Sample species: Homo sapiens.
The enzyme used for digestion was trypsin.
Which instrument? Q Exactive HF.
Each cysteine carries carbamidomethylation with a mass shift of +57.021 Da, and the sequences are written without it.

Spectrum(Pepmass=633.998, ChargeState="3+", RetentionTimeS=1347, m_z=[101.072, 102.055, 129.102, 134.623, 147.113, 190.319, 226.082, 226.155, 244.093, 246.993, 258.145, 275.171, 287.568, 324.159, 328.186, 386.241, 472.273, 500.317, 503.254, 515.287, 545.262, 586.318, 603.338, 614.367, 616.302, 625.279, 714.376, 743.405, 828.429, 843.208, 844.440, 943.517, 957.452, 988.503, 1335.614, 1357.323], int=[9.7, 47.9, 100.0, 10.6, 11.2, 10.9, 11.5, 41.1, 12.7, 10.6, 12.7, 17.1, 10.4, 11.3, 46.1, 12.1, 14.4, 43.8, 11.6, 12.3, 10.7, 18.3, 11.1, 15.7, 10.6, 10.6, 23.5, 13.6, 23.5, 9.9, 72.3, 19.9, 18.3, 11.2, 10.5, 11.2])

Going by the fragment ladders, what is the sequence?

The precursor ion at m/z 633.998 carries charge 3+, so its neutral mass is 1898.972 Da.

y series, reading in from the C-terminus, initial value water plus a proton (19.018):
y1 147.113: +128.095 = K
y2 275.171: +128.058 = Q
y4 500.317: +225.146 = a gap that could be K + P
y5 614.367: +114.050 = N
y6 743.405: +129.038 = E
y7 844.440: +101.035 = T
y8 943.517: +99.077 = V
Step from the final y ion to the whole peptide (MH+): 956.46 = a gap (residues unknown)

Start at 1.007 (a proton) and follow the b series from the N-terminus:
b? 386.241: +385.234 = a gap (residues unknown)
b? 515.287: +129.046 = E
b? 586.318: +71.031 = A
b? 714.376: +128.058 = Q
b? 828.429: +114.053 = N
b? 957.452: +129.023 = E

The steps fix {385.234}EAQNEVTEN{225.146}QK, where a mass stands for residues that they leave open.

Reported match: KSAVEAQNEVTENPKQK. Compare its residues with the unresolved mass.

- KSAV: calculated 385.233, observed 385.234
- PK: calculated 225.148, observed 225.146
The whole peptide comes to 1898.970 Da, against 1898.972 measured.

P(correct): 99%
Peaks accounted for:
129.102	y1-H2O+
844.440	y7+
102.055	imm. E
500.317	y4+
226.155	internal PK
714.376	b7+
828.429	b8+
943.517	y8+
586.318	b6+
957.452	b9+
275.171	y2+
614.367	y5+
472.273	y8++
743.405	y6+
244.093	internal NE
258.145	b5++
515.287	b5+
386.241	b4+
226.082	internal NE-H2O
147.113	y1+
101.072	imm. Q